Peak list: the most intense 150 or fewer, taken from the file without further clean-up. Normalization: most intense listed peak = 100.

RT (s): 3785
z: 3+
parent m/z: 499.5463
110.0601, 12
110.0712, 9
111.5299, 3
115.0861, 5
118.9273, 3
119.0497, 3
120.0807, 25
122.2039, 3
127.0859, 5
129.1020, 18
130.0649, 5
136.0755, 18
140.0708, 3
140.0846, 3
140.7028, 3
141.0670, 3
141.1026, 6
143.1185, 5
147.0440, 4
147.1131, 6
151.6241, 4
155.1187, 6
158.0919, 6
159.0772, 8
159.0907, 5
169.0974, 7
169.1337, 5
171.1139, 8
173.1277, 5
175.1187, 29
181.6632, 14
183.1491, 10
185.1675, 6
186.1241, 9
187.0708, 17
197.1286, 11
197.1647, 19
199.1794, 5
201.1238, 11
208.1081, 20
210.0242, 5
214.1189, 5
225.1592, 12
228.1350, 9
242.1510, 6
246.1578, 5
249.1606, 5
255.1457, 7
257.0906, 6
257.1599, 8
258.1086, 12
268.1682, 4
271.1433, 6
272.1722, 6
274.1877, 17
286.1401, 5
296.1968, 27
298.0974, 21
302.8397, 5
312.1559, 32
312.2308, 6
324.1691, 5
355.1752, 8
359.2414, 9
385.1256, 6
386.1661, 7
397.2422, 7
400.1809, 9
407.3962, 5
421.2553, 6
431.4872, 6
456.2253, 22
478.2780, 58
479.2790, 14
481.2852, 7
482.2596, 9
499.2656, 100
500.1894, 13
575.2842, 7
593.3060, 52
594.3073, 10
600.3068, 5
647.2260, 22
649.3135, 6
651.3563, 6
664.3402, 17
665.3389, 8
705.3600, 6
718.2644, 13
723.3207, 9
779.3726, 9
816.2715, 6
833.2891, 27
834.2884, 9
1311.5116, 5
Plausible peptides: {"C[Carbamidomethyl]HSFDADADGFVR": 0.99}
Monoisotopic mass: 1495.6150 Da
Precursor mass error: +1.4 ppm
From protein: Probable multifunctional mycocerosic acid synthase membrane-associated Mas (mas, I6Y231)
Location: 228-240
Species: Mycobacterium tuberculosis
Annotation:
immonium H 110.0712
immonium F 120.0807
y(1)-NH3 158.0919
y(1) 175.1187
y(2)-NH3 257.1599
int. ADA 258.1086
y(2) 274.1877
b(2) 298.0974
b(3) 385.1256
y(3) 421.2553
y(4) 478.2780
y(4) iso1 479.2790
y(5) 593.3060
y(5) iso1 594.3073
b(5) 647.2260
y(6) 664.3402
y(6) iso1 665.3389
b(6) 718.2644
y(7) 779.3726
b(7) 833.2891
b(7) iso1 834.2884

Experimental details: Species of origin: Mycobacterium tuberculosis H37Rv. Cultures induced with anhydrotetracycline 36 h, labelled with azidohomoalanine 12 h; newly synthesized proteins captured on alkyne click-chemistry resin, on-column trypsin digestion; label-free LC-MS/MS on Orbitrap Eclipse. Peptides were generated by digestion with trypsin. Acquisition instrument: Orbitrap Eclipse.